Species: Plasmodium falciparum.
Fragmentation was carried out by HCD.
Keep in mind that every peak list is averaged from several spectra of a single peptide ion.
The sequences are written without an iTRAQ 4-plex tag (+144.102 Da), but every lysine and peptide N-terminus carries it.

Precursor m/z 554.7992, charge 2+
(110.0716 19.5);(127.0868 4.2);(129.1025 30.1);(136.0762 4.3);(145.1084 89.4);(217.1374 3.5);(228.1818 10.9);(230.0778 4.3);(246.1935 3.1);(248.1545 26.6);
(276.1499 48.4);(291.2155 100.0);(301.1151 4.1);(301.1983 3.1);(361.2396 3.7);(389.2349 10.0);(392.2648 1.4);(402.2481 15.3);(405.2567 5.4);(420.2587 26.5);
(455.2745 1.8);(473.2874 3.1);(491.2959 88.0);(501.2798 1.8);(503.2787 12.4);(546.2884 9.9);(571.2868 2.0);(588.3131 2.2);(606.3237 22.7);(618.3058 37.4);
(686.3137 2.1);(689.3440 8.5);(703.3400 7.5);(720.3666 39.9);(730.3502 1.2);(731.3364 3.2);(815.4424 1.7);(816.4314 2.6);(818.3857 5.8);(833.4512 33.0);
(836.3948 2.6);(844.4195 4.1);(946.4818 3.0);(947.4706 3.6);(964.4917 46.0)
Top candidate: MINDAEK - 0.99
Modified residues: only the fixed ones; Backbone bonds with an ion: 6 of 6
Peak assignments: 291.2155 y1; 420.2587 y2; 491.2959 y3; 606.3237 y4; 720.3666 y5; 833.4512 y6; 276.1499 b1; 389.2349 b2; 503.2787 b3; 618.3058 b4; 689.3440 b5; 818.3857 b6; 402.2481 y2-H2O; 473.2874 y3-H2O; 588.3131 y4-H2O; 703.3400 y5-NH3; 815.4424 y6-H2O; 816.4314 y6-NH3; 248.1545 a1; 361.2396 a2; 546.2884 prec-NH3^2; 230.0778 internal ND; 301.1151 internal NDA; 145.1084 intact tag